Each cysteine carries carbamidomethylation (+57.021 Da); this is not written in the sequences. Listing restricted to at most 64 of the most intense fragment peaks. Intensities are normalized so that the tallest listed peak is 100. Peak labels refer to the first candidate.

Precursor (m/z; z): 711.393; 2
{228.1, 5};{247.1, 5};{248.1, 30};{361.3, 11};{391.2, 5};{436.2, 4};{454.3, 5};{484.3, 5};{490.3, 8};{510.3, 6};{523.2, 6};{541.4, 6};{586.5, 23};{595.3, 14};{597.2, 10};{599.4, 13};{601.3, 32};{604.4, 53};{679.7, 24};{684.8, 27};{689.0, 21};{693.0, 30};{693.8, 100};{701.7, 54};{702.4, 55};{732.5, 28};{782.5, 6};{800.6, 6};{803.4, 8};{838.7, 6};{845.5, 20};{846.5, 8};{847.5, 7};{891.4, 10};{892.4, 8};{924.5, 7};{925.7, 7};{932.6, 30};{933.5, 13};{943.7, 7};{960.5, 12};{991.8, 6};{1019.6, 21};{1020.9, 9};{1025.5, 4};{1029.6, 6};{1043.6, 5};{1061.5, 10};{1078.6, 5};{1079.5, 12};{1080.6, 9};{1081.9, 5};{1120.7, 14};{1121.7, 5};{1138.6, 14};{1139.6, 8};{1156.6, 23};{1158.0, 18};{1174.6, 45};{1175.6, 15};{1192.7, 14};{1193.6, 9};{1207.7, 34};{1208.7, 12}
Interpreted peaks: {"248.1": "y2+", "361.3": "y3+", "604.4": "y5+", "732.5": "y6+", "845.5": "y7+", "932.6": "y8+", "1019.6": "y9+", "510.3": "y9++", "1120.7": "y10+", "1207.7": "y11+", "1061.5": "b10+", "1174.6": "b11+", "586.5": "y5-H2O+", "595.3": "y11-H2O++", "1043.6": "b10-H2O+", "1156.6": "b11-H2O+", "490.3": "y4+ or b5+", "702.4": "prec-H2O++", "846.5": "y7+ M+1", "933.5": "y8+ M+1", "1121.7": "y10+ M+1", "1175.6": "b11+ M+1", "1208.7": "y11+ M+1"}
Best candidate: TLSTSSIQNEIPK(+4.03), probability 0.99
Modifications: a SILAC label on K13
Cleavages seen: 9 of 12
Protein's organism: Homo sapiens
Precursor neutral mass: 1420.771 Da

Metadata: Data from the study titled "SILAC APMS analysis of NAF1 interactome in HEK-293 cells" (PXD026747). Taxon: Homo sapiens. Digestion of the proteins employed trypsin. The peptides were measured on LTQ Orbitrap Elite. Fragment m/z values are accurate only to about 0.5.